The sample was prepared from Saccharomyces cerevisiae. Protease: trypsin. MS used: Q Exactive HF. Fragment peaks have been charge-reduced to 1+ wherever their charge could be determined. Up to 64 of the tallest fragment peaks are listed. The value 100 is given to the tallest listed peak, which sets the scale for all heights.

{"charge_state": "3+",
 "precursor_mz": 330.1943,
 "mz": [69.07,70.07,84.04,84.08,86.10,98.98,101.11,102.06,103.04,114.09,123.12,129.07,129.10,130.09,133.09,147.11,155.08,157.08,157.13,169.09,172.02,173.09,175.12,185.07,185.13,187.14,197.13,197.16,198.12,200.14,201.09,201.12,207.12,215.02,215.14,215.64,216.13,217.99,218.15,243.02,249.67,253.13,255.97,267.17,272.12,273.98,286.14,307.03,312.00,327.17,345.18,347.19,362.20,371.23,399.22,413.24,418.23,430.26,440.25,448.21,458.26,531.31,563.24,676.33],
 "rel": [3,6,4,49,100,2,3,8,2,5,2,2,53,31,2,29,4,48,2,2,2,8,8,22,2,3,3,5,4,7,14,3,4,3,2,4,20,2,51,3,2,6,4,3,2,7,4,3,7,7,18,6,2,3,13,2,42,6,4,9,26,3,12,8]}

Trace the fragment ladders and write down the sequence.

With a charge of 3+, the precursor at m/z 330.1943 amounts to 987.561 Da as a neutral molecule.

Starting from water plus a proton (19.018), the y series reads from the C-terminus:
y1 147.11: +128.09 = K
y2 218.15: +71.04 = A
y3 347.19: +129.04 = E
y4 418.23: +71.04 = A
y5 531.31: +113.08 = L/I
Going from the last y ion to the whole peptide (MH+): 457.26 = a gap, left open

b ions: N-terminus first, starting mass one proton (1.007):
b2 216.13: +215.12 = a gap that could be K + S
b3 345.18: +129.05 = E
b4 458.26: +113.08 = L/I

Result: <215.12>ELLAEAK, incomplete where a mass is shown. L = Leu or Ile.

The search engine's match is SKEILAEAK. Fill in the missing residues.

The gap of 215.12 is SK, calculated 215.127.
Total: 987.560 Da calculated, 987.561 Da from the precursor.

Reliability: almost certain
Peak identities: y1 +K (147.11); y2 +A (218.15); y3 +E (347.19); y4 +A (418.23); y5 +L (531.31); b2 +SK (216.13); b3 +E (345.18); b3++ (173.09); b4 +I (458.26); y1-H2O (129.10); y1-NH3 (130.09); y2-H2O (200.14); y2-NH3 (201.12); b2-H2O (198.12); b3-H2O (327.17); b4-H2O (440.25); a4 (430.26); internal-LA-CO (157.13); internal-LA (185.13); internal-AE (201.09); internal-AEA (272.12); internal-KEI (371.23); Imm-E-H2O (84.04); Imm-K-NH3 (84.08); Imm-L/I (86.10); Imm-K (101.11); Imm-E (102.06)